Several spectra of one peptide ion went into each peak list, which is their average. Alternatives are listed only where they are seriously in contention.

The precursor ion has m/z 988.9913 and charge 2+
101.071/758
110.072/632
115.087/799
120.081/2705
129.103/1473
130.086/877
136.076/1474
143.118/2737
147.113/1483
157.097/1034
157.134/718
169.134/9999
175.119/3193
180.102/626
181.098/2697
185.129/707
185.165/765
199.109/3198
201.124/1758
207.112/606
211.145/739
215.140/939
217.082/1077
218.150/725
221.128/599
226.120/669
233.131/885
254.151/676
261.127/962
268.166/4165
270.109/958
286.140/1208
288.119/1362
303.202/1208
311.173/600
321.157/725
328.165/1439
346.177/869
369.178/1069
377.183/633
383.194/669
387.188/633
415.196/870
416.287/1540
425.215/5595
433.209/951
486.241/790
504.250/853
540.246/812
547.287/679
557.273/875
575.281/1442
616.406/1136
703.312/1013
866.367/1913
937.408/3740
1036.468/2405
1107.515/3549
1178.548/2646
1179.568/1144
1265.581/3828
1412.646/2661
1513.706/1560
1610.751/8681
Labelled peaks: y1 +R at 175.12; y3 +SY at 425.22; y4 +D at 540.25; y5 +Y at 703.31; y6 +Y at 866.37; y7 +A at 937.41; y8 +V at 1036.47; y9 +A at 1107.52; y10 +A at 1178.55; y11 +S at 1265.58; y12 +F at 1412.65; y13 +T at 1513.71; y14 +P at 1610.75; b3 +GIP at 268.17; y2-NH3 at 321.16; a2 at 143.12; int. PT-H2O at 181.10; int. PT at 199.11; int. IP at 211.15; int. PTF-H2O at 328.17; int. PTF at 346.18; int. FSAA at 377.18; int. PTFS at 433.21; int. PTFSA at 504.25; int. PTFSAA at 575.28; immonium F at 120.08; immonium Y at 136.08; y10 isotope at 1179.57
Leading candidate: GIPVPTFSAAVAYYDSYR
Estimated confidence: 0.99
Mods: none
Molecular formula: C93H133N21O27
Share of listed intensity explained: 61%
Cleavages seen: 14 of 17
Order not shown by the fragments: G1-P3, S16-Y17

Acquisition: Species: Escherichia coli. The experiment used HCD for fragmentation.